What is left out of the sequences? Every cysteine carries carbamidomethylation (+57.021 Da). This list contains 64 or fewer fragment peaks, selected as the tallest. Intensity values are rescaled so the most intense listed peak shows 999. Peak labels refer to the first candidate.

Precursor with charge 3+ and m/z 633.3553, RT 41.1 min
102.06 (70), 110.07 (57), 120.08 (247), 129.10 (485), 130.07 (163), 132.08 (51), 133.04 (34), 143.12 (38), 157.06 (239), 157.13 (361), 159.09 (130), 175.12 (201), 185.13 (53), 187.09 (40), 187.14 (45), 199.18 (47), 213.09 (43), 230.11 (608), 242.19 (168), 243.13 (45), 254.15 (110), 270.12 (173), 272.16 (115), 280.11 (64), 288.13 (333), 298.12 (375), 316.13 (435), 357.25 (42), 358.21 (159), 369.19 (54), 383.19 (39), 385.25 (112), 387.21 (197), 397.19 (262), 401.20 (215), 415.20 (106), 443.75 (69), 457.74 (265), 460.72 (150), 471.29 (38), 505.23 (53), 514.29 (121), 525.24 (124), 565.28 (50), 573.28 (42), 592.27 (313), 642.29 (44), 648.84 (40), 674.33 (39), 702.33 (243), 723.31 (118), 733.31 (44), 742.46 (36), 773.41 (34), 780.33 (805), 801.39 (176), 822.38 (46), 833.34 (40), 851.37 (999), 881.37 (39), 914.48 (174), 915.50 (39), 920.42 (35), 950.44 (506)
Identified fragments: 230.11 [y2 +PN]; 358.21 [y3 +K]; 471.29 [y4 +L]; 742.46 [y7 +GTL]; 185.13 [b2 +AL]; 565.28 [b5 +NEH]; 702.33 [b6 +H]; 801.39 [b7 +V]; 401.20 [b7^2]; 914.48 [b8 +L]; 457.74 [b8^2]; 514.29 [b9^2 +L]; 213.09 [y2-NH3]; 648.84 [b12-H2O^2]; 157.13 [a2]; 674.33 [a6]; 254.15 [int. GTL-H2O]; 272.16 [int. GTL]; 385.25 [int. GTLL]; 102.06 [imm. E]; 110.07 [imm. H]
Possible peptides: {"ALNEHHVLLEGTLLKPN": 0.99}
PTMs: none; Calculated mass: 1897.0421 Da; Explained intensity: 29%; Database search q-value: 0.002; Measured neutral mass: 1897.044 Da; Order not fixed by the main ion series: A1-L2, N3-H5, G11-L13, P16-N17

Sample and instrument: The biological material was derived from Oryza sativa. Experimental condition: material: etiolated seedlings; treatment: ethylene; dose: 10 μL/L; time: 8 h ethylene, 2-day-old seedlings; extract: GFP-Trap immunoprecipitation. Cleavage enzyme: trypsin. Spectra were acquired on Q Exactive.